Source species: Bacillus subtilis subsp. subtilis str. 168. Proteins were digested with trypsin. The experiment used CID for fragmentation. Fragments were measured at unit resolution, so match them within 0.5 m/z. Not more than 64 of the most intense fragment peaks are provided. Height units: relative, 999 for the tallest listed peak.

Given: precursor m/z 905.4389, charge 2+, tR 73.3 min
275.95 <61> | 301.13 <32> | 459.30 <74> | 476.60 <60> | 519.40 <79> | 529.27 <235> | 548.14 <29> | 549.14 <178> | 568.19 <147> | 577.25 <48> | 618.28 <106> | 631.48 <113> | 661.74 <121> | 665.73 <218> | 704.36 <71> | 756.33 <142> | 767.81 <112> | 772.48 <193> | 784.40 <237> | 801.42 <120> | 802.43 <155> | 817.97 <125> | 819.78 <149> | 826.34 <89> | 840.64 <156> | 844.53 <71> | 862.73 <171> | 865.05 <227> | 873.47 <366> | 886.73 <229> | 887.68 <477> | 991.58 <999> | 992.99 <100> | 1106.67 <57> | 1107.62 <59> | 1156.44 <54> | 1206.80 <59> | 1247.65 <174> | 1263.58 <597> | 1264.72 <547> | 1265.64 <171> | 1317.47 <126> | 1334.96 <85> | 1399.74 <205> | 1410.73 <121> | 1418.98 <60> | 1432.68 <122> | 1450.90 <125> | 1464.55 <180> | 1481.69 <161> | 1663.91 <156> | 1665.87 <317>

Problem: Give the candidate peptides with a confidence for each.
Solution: TGGIAFGTNPEM(ox)AADLTK, probability 99%

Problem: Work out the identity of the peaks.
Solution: 476.60 = y4, 618.28 = y6, 991.58 = y9, 1206.80 = y11, 1410.73 = y13, 1481.69 = y14, 826.34 = y16++, 1663.91 = b17, 459.30 = y4-NH3, 801.42 = b9-H2O, 802.43 = b9-NH3, 1432.68 = b15-NH3, 301.13 = a4, 519.40 = a6, 529.27 = b6-H2O or y5-H2O, 1263.58 = y12 or b13